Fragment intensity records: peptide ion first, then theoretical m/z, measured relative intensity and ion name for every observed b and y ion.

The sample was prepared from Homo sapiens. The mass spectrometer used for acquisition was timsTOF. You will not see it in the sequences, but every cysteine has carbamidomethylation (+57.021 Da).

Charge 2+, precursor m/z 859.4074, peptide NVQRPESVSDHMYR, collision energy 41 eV
338.182 999 y2
606.282 434 y4
907.409 613 y7
1112.533 358 b10
1220.536 310 y10

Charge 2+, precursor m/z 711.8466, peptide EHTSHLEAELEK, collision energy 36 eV
267.109 464 b2
276.155 614 y2
368.156 614 b3
389.239 889 y3
455.188 551 b4
518.282 606 y4
589.319 716 y5
592.247 692 b5
705.331 559 b6
718.362 637 y6
831.446 999 y7
834.374 637 b7
905.411 535 b8
968.505 527 y8
1034.454 252 b9
1055.537 614 y9
1147.538 448 b10
1156.584 409 y10
1276.580 645 b11

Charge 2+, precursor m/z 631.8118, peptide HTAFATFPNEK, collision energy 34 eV
390.198 587 y3
457.219 436 b4
487.251 999 y4
528.257 333 b5
629.304 71 b6
735.367 484 y6
953.473 967 y8
987.468 373 b9
1024.510 301 y9
1125.557 349 y10

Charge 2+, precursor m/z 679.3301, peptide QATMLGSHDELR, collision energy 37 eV
417.246 362 y3
532.273 578 y4
602.297 376 b6
669.331 211 y5
756.363 257 y6
813.385 999 y7
926.469 275 y8
1057.510 293 y9
1158.557 449 y10

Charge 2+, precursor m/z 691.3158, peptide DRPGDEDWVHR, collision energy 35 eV
541.237 440 b5
597.326 208 y4
670.279 576 b6
712.353 168 y5
785.306 999 b7
956.422 400 y7
1110.496 352 y9
1207.513 440 b10

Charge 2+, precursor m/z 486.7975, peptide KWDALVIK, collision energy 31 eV
543.386 999 y5
614.330 153 b5
658.413 569 y6
713.398 347 b6
844.493 611 y7

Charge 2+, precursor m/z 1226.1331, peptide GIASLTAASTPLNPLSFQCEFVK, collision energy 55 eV
442.266 936 b5
522.292 898 y4
543.314 670 b6
614.351 784 b7
682.323 544 y5
685.388 266 b8
772.420 999 b9
810.381 619 y6
957.450 114 y7
1044.482 632 y8
1157.566 367 y9
1481.746 303 y12